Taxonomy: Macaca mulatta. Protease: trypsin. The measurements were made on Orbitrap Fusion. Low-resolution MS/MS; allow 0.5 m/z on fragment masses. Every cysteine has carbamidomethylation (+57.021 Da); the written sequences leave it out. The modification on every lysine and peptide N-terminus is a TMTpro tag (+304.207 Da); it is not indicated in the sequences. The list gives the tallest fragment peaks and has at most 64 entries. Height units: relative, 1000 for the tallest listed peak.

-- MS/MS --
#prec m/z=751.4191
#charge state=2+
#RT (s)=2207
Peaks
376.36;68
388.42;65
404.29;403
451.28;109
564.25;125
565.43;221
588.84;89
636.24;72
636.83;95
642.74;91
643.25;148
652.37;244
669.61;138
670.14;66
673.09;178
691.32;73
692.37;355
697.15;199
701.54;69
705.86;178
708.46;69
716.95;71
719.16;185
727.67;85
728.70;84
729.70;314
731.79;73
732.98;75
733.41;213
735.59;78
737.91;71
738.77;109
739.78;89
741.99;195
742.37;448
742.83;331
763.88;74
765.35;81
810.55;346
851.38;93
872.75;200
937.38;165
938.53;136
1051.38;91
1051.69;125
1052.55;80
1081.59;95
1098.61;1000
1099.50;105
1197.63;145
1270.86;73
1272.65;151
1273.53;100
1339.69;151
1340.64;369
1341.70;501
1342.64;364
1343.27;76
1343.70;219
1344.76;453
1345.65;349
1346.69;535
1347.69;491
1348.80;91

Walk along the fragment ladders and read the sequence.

The precursor is at m/z 751.4191, its charge is 2+, and its neutral mass is 1500.824 Da.

y-ion series, C-terminus onward, starting at 19.018 (water plus a proton):
y1 451.28: +432.26 = K(+304.21)
y2 565.43: +114.15 = N
y3 652.37: +86.94 = S
y5 810.55: +158.18 = a gap that fits A + S, or G + T (order open)
y7 1098.61: +288.06 = a gap that fits C(+57.02) + Q (order open)
Delta mass, final y ion to intact peptide (MH+): 403.22 = V with the terminal +304.21

b ions: N-terminus first, starting mass one proton (1.007):
b1 404.29: +403.28 = V with the terminal +304.21
b2 564.25: +159.96 = C(+57.02)
b3 692.37: +128.12 = Q
b(n) 937.38: +245.01 = a gap that fits M + N (order open)
b(n) 1051.69: +114.31 = N
From the final b ion to the whole peptide (MH+ minus water): 432.13 = K(+304.21)

Reading, N- to C-terminus: VCQ(158.18 Da)SNK (unresolved stretches are given as masses).

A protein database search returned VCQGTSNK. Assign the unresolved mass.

158.18 Da is GT, whose residues add up to 158.069.
Calculated mass 1500.822 Da; observed 1500.824 Da.

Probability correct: 99%
Peak annotations: 376.36 is a1; 404.29 is b1; 451.28 is y1; 564.25 is b2; 565.43 is y2; 652.37 is y3; 692.37 is b3; 735.59 is y4-H2O; 742.37 is p-H2O++; 810.55 is y5; 937.38 is b6; 1051.69 is b7; 1052.55 is b7 isotope; 1081.59 is y7-NH3; 1098.61 is y7; 1099.50 is y7 isotope